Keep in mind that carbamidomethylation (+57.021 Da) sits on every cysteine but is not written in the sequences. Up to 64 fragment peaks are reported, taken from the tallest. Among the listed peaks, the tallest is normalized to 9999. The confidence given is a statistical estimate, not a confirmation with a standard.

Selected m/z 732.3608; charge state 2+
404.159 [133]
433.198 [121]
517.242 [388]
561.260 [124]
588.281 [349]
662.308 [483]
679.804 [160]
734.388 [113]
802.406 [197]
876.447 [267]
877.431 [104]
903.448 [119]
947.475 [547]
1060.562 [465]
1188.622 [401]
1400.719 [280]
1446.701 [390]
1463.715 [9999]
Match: M[Oxidation]QQLAK[hydroxyisobutyryl]TQEER
ID confidence: fairly high, 90%
Molecular formula: C59H102N18O23S
Monoisotopic mass: 1462.7086 Da
Bond coverage: 7 of 10
Organism: Mus musculus
Assigned peaks: 404.159 b3, 433.198 y3, 517.242 b4, 561.260 y4, 588.281 b5, 662.308 y5, 802.406 b6, 876.447 y6, 903.448 b7, 947.475 y7, 1060.562 y8, 1188.622 y9, 1463.715 parent

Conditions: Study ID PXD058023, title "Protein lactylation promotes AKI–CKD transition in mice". Sample origin: Mus musculus. Digestion of the proteins employed trypsin. MS used: timsTOF Pro. Processing: isotope clusters collapsed and converted to charge 1; other peaks left as measured.